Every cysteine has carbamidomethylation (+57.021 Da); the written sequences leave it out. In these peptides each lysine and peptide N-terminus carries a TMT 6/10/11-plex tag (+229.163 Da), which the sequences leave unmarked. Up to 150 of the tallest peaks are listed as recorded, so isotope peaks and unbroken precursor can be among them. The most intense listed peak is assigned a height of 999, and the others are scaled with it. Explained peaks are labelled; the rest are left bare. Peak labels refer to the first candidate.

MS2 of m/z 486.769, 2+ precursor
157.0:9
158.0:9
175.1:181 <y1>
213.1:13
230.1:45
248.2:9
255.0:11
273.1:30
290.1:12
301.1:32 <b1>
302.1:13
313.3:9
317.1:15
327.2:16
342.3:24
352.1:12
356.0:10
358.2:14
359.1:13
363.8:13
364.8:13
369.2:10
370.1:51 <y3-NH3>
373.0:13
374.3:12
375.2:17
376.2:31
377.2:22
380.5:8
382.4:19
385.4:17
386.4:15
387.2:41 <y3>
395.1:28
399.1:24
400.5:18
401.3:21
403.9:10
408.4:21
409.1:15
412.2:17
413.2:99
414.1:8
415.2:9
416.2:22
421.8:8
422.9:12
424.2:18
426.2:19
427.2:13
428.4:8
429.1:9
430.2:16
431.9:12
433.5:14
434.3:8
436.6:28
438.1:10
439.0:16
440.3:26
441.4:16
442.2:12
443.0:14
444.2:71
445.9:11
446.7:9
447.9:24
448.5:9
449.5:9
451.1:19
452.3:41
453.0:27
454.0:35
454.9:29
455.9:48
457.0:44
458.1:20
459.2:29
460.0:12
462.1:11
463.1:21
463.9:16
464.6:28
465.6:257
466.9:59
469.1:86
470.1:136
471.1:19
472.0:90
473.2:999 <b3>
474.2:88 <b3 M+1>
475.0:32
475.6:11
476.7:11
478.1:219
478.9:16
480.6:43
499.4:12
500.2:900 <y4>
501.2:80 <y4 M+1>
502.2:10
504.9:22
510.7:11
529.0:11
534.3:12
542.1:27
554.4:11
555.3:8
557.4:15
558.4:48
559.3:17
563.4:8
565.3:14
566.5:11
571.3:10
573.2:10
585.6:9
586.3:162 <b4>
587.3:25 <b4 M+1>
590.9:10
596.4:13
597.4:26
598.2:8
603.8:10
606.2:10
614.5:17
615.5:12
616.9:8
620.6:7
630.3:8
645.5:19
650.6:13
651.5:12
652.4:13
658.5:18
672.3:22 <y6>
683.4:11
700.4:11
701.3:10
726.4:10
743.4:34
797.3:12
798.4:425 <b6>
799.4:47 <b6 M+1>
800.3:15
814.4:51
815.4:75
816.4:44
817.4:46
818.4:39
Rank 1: AGDLPDR, probability 0.90
Explained intensity: 48%; Neutral mass: 971.523 Da; Residues the ladder does not order: G2-D3, P5-D6

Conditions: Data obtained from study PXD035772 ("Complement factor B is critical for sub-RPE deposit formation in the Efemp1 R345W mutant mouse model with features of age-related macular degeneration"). The origin of the sample is Mus musculus. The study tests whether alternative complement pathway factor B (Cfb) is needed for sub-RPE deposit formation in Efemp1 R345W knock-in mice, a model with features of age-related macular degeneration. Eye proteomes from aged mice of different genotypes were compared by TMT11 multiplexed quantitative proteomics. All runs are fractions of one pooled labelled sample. Digested with trypsin. Measured on Orbitrap Fusion Lumos (CID). Fragment m/z values are accurate only to about 0.5.